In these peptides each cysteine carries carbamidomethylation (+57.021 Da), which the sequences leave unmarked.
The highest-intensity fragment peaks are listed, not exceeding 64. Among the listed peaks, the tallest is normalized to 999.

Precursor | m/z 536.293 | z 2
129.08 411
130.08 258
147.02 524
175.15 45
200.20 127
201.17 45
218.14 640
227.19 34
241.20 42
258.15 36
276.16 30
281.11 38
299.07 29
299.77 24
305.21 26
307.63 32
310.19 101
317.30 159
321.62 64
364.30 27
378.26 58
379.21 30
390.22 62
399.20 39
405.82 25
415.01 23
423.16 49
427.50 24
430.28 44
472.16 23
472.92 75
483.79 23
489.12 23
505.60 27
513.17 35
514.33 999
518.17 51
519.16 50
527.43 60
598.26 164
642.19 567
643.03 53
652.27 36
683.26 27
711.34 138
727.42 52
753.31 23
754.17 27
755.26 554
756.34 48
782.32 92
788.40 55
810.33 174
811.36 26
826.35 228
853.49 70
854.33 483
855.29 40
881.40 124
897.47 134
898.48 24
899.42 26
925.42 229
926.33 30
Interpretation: [Delta:H(2)C(2)]-TRDNEIVAK [70%] or anything else [30%]
Observed mass: 1070.571 Da
Peak labels:
y1-H2O	129.08
y1	147.02
y2	218.14
y3	317.30
b3	399.20
y4	430.28
b4	513.17
b5	642.19
b5 13C	643.03
b6	755.26
b6 13C	756.34
y7	788.40
a7	826.35
b7	854.33
b7 13C	855.29
a8	897.47
b8	925.42

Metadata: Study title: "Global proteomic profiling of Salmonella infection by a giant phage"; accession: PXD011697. Sample organism: Salmonella phage SPN3US. The sample: material: cells; medium: M9CA medium with glucose. Cleavage enzyme: trypsin. Mass spectrometer used: Orbitrap Fusion Lumos. Fragments were measured at unit resolution, so match them within 0.5 m/z.